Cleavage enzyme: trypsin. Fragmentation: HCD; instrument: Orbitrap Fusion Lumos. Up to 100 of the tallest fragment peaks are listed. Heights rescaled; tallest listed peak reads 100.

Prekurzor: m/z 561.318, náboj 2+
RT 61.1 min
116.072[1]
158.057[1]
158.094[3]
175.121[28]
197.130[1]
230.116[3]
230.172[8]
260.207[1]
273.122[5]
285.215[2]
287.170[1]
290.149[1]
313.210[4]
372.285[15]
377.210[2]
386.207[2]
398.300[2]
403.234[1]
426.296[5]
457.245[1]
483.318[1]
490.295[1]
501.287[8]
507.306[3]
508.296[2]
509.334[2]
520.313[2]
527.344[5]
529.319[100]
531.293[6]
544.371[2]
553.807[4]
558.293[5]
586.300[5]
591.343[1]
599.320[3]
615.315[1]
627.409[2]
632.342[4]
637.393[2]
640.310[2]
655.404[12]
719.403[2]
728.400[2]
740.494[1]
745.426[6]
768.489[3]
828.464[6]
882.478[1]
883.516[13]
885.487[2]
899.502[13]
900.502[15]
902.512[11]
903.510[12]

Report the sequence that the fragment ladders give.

The precursor is at m/z 561.318, its charge is 2+, and its neutral mass is 1120.621 Da.

y series, C-terminal end first, starting from the mass of water plus a proton (19.018):
y1 175.121: +156.103 = R
y2 290.149: +115.028 = D
y3 403.234: +113.085 = L/I
y4 531.293: +128.059 = Q
y5 632.342: +101.049 = T
y6 745.426: +113.084 = L/I
Beyond the last y ion, up to the whole peptide (MH+): 376.20 = M(+15.99) with the terminal +229.16

b-ion series, N-terminus onward, starting at 1.007 (a proton):
b1 377.210: +376.203 = M(+15.99) with the terminal +229.16
b2 490.295: +113.085 = L/I
b3 591.343: +101.048 = T
b4 719.403: +128.060 = Q
Difference between MH+ less water and the last b ion: 384.22 = a stretch that the mass alone does not identify

The peptide comes out as [TMT6plex]-M[Oxidation]ITQIDR, calculated mass 1120.611 Da. The steps do not tell L from I, so the letters chosen there are not shown by the ladders.

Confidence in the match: 99%
Fragment annotation:
mz,ion
158.09,y1-NH3
175.12,y1
230.17,tag ion
273.12,y2-NH3
290.15,y2
377.21,b1
386.21,y3-NH3
403.23,y3
426.30,b2-CH4SO
490.30,b2
527.34,b3-CH4SO
529.32,parent-CH4SO^2+
531.29,y4
591.34,b3
615.32,y5-NH3
632.34,y5
655.40,b4-CH4SO
719.40,b4
728.40,y6-NH3
745.43,y6
768.49,b5-CH4SO
883.52,b6-CH4SO